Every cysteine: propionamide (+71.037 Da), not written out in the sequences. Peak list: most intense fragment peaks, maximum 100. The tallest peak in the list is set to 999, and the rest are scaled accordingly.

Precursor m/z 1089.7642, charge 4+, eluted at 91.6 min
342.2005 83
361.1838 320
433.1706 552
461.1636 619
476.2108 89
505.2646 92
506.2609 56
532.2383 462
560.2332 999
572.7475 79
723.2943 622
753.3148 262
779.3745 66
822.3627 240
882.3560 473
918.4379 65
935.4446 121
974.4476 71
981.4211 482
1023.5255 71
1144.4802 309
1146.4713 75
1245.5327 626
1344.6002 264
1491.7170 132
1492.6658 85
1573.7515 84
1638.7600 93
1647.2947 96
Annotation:
342.2005	internal VLE
361.1838	y3
433.1706	y7-NH3²⁺
461.1636	b4
476.2108	y4
505.2646	internal YVLE
532.2383	a5
560.2332	b5
572.7475	y9²⁺
723.2943	b6
753.3148	y6
822.3627	b7
882.3560	y7
935.4446	b8
981.4211	y8
1144.4802	y9
1245.5327	y10
1344.6002	y11
1491.7170	y26²⁺
Best candidate: [Gln->pyro-Glu]-QEGYVYVLEFYGTNTLEVIHVSENMLVTYVENYDGER
Conf.: 90%
Other possibilities: none
Elemental formula: C197H287N45O65S | Mass error: +0.5 ppm | Intensity explained: 90% | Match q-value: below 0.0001 | Precursor neutral mass: 4355.028 Da | Order not shown by the fragments: Q1-Y4, E9-Y11, G12-L26, N32-Y33, G35-R37

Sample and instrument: The sample material stems from Bos taurus. Conditions of this sample: strain: German Holstein; material: kidney cortex and medulla; medium: total mixed ration, 15% crude protein. Proteins were cut into peptides with trypsin. The instrument was Q Exactive HF.